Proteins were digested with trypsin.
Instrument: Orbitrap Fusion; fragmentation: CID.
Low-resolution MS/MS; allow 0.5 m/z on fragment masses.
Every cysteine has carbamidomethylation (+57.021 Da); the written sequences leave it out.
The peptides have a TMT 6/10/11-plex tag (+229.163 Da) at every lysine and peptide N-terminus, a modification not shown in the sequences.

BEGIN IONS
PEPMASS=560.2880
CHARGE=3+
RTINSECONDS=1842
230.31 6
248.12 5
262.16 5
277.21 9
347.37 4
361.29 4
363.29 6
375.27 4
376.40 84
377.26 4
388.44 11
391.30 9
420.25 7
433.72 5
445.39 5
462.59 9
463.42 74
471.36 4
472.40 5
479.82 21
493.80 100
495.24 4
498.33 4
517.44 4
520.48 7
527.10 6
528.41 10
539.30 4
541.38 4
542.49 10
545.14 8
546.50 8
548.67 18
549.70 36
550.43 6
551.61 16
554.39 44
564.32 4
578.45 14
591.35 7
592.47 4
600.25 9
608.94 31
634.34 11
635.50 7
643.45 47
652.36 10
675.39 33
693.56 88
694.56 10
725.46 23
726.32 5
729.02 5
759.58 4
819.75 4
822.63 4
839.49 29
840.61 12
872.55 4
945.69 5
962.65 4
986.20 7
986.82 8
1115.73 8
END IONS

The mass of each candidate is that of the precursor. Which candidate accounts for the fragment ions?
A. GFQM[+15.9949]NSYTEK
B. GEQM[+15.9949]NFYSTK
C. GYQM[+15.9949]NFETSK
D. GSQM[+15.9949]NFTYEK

C - GYQM[+15.9949]NFETSK. b and y ions that find a matching peak: 1 for A, 4 for B, 12 for C and 1 for D.

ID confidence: 99%
Peak assignments: 347.37 (y(4)²⁺), 376.40 (y(1)), 377.26 (y(1) iso1), 445.39 (y(2)-H2O), 463.42 (y(2)), 493.80 (b(6)²⁺), 542.49 (y(7)-H2O²⁺), 546.50 (y(3)-H2O), 549.70 (b(7)-H2O²⁺), 550.43 (a(3)), 551.61 (y(7)²⁺), 554.39 (precursor-H2O³⁺), 578.45 (b(3)), 608.94 (b(8)²⁺), 643.45 (b(9)-H2O²⁺), 652.36 (b(9)²⁺), 693.56 (y(4)), 694.56 (y(4) iso1), 725.46 (b(4)), 726.32 (b(4) iso1), 839.49 (b(5)), 1115.73 (b(7))